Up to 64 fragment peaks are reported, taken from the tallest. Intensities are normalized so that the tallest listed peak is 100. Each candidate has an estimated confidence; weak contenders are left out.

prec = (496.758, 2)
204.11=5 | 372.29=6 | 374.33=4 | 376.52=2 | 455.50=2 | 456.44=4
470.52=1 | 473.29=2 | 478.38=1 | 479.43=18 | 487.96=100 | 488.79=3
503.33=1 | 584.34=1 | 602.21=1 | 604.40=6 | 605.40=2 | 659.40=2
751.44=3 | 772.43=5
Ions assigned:
- 204.11: y2 +GK
- 374.33: y4 +GI
- 604.40: y6 +TE
- 751.44: y7 +M(ox)
- 376.52: y7(2+)
- 372.29: b3-17
- 473.29: b4-17
- 659.40: b6-17
- 772.43: b7-17
- 487.96: prec-18(2+)
- 605.40: y6 M+1
Plausible peptides: {"QLM(ox)TEGIGK": "99%"}
Modified residues: oxidation on M3
Elemental formula: C41H73N11O15S
Calculated mass: 991.5008 Da
Matched intensity: 81%
Cleavages seen: 4 of 8
Neutral mass: 991.501 Da

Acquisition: Organisms in this study: Bathymodiolus thermophilus and Bathymodiolus azoricus. Sample conditions: material: gill tissue. Digestion was done with trypsin. Fragment masses are of low resolution, good to about 0.5 m/z.